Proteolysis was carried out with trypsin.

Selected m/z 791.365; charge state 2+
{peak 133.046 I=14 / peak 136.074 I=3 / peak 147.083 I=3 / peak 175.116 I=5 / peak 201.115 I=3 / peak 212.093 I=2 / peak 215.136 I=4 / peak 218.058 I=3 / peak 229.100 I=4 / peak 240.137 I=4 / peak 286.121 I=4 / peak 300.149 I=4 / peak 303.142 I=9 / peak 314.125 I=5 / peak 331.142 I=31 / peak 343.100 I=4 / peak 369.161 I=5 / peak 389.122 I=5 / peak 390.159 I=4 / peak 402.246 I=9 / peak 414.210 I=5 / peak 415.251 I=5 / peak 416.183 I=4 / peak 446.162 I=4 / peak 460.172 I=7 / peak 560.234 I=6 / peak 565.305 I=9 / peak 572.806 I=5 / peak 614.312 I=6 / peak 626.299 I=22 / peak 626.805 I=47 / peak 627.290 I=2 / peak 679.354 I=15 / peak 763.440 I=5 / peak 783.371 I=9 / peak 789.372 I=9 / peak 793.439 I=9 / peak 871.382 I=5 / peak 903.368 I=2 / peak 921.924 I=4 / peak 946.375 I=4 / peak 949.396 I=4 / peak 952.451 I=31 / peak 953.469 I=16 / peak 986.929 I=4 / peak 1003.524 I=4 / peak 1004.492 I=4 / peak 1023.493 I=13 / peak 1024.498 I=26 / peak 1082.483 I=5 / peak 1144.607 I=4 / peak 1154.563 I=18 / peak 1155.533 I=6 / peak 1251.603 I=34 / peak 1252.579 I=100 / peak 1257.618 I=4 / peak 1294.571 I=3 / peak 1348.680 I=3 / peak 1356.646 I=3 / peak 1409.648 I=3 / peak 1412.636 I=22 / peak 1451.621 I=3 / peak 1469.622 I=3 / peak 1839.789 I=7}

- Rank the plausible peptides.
  LGC[+57.0215]PMAC[+57.0215]LNYNIR [99%]

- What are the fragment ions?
  133.05 = imm. C(cam); 136.07 = imm. Y; 175.12 = y1; 303.14 = a3; 331.14 = b3; 402.25 = y3; 460.17 = internal C[+57.0215]PMA; 565.31 = y4; 626.30 = y10++; 679.35 = y5; 903.37 = b8; 952.45 = y7; 953.47 = y7 13C; 1023.49 = y8; 1154.56 = y9; 1251.60 = y10; 1294.57 = b11; 1451.62 = y12-NH3